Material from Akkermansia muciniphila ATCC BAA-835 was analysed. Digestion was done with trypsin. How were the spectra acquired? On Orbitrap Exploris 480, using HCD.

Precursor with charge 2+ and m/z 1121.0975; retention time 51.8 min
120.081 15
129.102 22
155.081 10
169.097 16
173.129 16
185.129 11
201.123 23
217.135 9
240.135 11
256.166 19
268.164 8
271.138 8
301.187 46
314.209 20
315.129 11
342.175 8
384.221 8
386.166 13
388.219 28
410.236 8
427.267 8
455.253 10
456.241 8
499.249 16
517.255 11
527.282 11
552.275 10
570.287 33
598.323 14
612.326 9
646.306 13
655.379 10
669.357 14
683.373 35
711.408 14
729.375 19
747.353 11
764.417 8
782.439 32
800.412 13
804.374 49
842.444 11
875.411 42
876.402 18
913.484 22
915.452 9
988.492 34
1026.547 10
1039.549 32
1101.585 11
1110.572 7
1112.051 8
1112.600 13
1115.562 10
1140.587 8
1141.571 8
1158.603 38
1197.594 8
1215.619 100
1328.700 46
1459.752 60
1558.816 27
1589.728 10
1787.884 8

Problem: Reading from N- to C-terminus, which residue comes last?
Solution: Lysine (K).

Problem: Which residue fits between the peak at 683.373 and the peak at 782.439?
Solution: The separation is 99.066, consistent with valine (V) at residue mass 99.068.

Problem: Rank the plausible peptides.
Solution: ALAAGADLVMLGGLLAGTEESPGK
Conf.: high, 99%

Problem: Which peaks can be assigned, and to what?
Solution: y1-H2O = 129.102, internal-PG = 155.081, b2 = 185.129, b3 = 256.166, internal-AAGA = 271.138, y3 = 301.187, internal-AGAD = 315.129, b5 = 384.221, y4 = 388.219, y5-H2O = 499.249, y5 = 517.255, b7-H2O = 552.275, b7 = 570.287, y6 = 646.306, a8 = 655.379, b8 = 683.373, y7 = 747.353, b9 = 782.439, y8 = 804.374, y9 = 875.411, b10 = 913.484, y10 = 988.492, y11 = 1101.585, y12-NH3 = 1141.571, y12 = 1158.603, y13-H2O = 1197.594, y13 = 1215.619, y14 = 1328.700, y15 = 1459.752, y16 = 1558.816